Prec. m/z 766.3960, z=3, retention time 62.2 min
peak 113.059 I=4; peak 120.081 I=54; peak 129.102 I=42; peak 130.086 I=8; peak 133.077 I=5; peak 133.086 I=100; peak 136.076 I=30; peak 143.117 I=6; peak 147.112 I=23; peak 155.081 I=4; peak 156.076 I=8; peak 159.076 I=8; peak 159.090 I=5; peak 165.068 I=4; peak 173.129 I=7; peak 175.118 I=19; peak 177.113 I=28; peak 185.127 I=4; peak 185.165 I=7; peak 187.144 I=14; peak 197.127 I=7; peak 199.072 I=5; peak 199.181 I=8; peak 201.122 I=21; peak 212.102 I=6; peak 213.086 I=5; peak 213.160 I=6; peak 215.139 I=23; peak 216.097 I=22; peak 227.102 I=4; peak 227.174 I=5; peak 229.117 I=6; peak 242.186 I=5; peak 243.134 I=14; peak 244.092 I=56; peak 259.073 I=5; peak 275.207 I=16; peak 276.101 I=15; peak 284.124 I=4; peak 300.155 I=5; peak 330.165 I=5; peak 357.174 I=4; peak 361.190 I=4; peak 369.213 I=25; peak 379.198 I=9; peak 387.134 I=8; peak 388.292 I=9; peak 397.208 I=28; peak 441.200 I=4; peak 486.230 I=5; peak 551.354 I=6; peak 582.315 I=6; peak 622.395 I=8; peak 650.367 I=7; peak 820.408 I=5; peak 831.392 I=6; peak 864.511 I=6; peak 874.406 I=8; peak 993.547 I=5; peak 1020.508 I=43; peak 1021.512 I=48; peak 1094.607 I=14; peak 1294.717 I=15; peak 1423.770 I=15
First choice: [Carbamidomethyl]-ADLEM[Oxidation]QIESLTEELAYLKK
Posterior probability: 0.50
Next best: AD[Carbamidomethyl]LEM[Oxidation]QIESLTEELAYLKK (0.20); something unlisted (0.30)
Measured neutral mass: 2296.166 Da
Peak identities (best match): 147.112 y1+; 275.207 y2+; 388.292 y3+; 551.354 y4+; 622.395 y5+; 864.511 y7+; 993.547 y8+; 1094.607 y9+; 1294.717 y11+; 1423.770 y12+; 244.092 b2+; 357.174 b3+; 874.406 b7+; 129.102 y1-H2O+; 130.086 y1-NH3+; 216.097 a2+; 330.165 IES internal; 136.076 Imm-Y

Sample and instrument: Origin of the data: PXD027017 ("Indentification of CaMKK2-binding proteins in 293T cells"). Organism(s): Homo sapiens. Sample conditions: strain: HEK293T; material: cells; genotype: Flag empty vector; treatment: pull-down control (Flag empty vector); extract: anti-Flag immunoprecipitate. Digestion enzyme: trypsin. Instrument used: Q Exactive. Fragmentation used: HCD.